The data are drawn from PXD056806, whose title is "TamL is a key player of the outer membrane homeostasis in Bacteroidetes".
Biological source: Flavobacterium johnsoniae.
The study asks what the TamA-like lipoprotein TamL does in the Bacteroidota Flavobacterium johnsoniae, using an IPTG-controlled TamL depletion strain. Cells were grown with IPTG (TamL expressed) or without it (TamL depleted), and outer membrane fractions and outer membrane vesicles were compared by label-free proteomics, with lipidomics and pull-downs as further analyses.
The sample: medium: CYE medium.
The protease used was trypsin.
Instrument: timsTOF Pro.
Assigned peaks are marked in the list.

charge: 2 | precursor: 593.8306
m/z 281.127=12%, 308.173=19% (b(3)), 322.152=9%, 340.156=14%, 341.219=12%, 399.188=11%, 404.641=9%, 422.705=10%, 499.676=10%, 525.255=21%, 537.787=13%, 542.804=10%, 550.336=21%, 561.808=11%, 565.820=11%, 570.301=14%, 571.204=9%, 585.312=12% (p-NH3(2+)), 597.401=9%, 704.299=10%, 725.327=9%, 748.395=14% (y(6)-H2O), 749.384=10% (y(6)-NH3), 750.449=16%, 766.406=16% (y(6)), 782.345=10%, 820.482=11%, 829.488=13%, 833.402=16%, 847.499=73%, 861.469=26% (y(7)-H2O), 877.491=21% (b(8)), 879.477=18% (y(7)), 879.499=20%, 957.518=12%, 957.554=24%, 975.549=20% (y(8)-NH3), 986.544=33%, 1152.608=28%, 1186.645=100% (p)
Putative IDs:
1. GHIIVELDYK (0.90)
PTMs: none
Monoisotopic mass: 1185.6394 Da
Matched intensity: 35%
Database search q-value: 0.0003
Neutral mass: 1185.647 Da
Residues whose order the peaks leave open: G1-I3, V5-D8, Y9-K10